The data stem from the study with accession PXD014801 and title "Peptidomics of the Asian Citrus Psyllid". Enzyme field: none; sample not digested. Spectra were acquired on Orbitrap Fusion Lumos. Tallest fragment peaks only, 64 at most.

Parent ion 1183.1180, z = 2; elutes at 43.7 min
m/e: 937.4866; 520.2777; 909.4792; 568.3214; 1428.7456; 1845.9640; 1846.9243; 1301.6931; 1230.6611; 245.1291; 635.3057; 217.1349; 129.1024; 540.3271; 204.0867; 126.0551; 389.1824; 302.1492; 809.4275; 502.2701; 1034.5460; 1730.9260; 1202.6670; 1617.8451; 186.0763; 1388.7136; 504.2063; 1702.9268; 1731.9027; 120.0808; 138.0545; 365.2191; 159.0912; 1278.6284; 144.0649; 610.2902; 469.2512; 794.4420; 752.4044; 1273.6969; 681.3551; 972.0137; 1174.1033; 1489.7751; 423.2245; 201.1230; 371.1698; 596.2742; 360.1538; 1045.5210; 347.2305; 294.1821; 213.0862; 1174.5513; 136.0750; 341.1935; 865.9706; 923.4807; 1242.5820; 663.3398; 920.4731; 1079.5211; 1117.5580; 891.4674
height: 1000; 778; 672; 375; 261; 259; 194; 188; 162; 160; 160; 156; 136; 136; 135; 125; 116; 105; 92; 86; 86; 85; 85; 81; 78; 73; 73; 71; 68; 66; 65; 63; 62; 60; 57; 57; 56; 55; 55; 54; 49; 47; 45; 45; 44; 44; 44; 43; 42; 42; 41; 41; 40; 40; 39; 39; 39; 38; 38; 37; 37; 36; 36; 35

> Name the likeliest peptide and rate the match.
SPRQVPSGQPPVASTQLDPFGSL (99%)

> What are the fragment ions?
  120.08 imm. F
  201.12 y2-18
  213.09 internal DP
  217.13 internal PF-28
  245.13 internal PF
  294.18 internal PPV
  302.15 internal PFG
  341.19 b3
  360.15 internal DPF
  365.22 internal PPVA
  389.18 internal PFGS
  423.22 y4
  469.25 b4
  502.27 y5-18
  520.28 y5
  540.33 a5
  568.32 b5
  635.31 y6
  752.40 b7
  809.43 b8
  865.97 b17^2
  920.47 b9-17
  923.48 b18^2
  937.49 b9
  972.01 b19^2
  1034.55 b10
  1045.52 b20^2
  1117.56 b22^2
  1174.10 prec-18^2
  1202.67 a12
  1230.66 b12
  1273.70 a13
  1301.69 b13
  1388.71 b14
  1428.75 y14
  1489.78 b15
  1617.85 b16
  1702.93 a17
  1730.93 b17
  1845.96 b18

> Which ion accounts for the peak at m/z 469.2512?
m/z 469.2512: b4, the first 4 residues (SPRQ), charge 1+.

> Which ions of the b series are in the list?
b3, b4, b5, b7, b8, b9, b10, b12, b13, b14, b15, b16, b17, b18, b19, b20 and b22.